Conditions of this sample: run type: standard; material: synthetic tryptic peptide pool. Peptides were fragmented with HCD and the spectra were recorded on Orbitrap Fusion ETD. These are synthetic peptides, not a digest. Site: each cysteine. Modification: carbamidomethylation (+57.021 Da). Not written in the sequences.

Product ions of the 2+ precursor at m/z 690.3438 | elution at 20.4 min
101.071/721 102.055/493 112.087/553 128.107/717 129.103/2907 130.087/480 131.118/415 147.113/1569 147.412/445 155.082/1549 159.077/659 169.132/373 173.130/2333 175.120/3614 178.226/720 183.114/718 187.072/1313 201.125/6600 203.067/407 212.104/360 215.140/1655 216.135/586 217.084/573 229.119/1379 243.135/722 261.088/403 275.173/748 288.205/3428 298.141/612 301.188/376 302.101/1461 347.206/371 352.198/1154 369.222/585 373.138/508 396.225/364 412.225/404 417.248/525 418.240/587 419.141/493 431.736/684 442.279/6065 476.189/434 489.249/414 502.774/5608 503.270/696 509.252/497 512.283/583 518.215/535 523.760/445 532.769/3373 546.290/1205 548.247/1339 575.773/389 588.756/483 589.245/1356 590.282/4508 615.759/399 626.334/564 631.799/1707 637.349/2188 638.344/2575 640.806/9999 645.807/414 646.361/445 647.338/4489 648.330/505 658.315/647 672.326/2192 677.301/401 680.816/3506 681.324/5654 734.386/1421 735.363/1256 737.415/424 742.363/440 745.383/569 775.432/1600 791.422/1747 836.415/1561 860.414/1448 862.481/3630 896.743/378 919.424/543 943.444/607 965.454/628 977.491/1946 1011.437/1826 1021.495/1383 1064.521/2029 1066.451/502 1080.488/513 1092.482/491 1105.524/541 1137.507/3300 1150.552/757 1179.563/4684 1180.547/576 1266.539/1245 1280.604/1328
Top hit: VTDSDSKTEELR, probability 99%
Formula: C55H94N16O25
Calculated monoisotopic mass: 1378.6576 Da
Intensity explained: 50%
Bonds covered: 11 of 11
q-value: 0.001
Residues whose order the peaks leave open: none
Labelled peaks: 175.12 y1 | 288.21 y2 | 417.25 y3 | 546.29 y4 | 647.34 y5 | 775.43 y6 | 862.48 y7 | 431.74 y7 2+ | 977.49 y8 | 489.25 y8 2+ | 1064.52 y9 | 532.77 y9 2+ | 1179.56 y10 | 590.28 y10 2+ | 1280.60 y11 | 640.81 y11 2+ | 201.13 b2 | 518.22 b5 | 1092.48 b10 | 523.76 y9-H2O 2+ | 631.80 y11-H2O 2+ | 183.11 b2-H2O | 298.14 b3-H2O | 173.13 a2 | 681.32 precursor-H2O 2+ | 203.07 internal-DS | 215.14 internal-EL-CO | 216.14 internal-SK | 217.08 internal-TD | 243.14 internal-EL | 419.14 internal-TDSD | 102.06 imm. E | 112.09 imm. R-NH3 | 1180.55 y10 M+1